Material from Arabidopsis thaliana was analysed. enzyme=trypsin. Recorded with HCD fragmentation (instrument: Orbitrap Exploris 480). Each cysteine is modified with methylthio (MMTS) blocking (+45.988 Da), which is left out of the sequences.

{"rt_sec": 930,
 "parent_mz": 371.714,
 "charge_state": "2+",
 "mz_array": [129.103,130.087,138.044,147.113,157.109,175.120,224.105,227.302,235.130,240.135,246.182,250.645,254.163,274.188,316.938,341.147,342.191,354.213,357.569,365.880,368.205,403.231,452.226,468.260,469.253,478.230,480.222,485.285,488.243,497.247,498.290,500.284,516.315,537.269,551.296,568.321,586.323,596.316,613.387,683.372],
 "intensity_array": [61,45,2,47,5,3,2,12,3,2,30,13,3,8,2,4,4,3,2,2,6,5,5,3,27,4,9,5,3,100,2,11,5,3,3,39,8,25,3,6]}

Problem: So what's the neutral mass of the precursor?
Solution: From (m/z − 1.00728) × 2 we get 741.413 Da.

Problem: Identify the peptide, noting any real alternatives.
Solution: RPGGEVK (secure, 98%)

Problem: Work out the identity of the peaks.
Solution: 129.103 = y1-H2O, 130.087 = y1-NH3, 147.113 = y1, 246.182 = y2, 254.163 = b2, 341.147 = int(PGGE), 368.205 = b4, 469.253 = a5, 480.222 = b5-NH3, 497.247 = b5, 568.321 = a6, 586.323 = y6, 596.316 = b6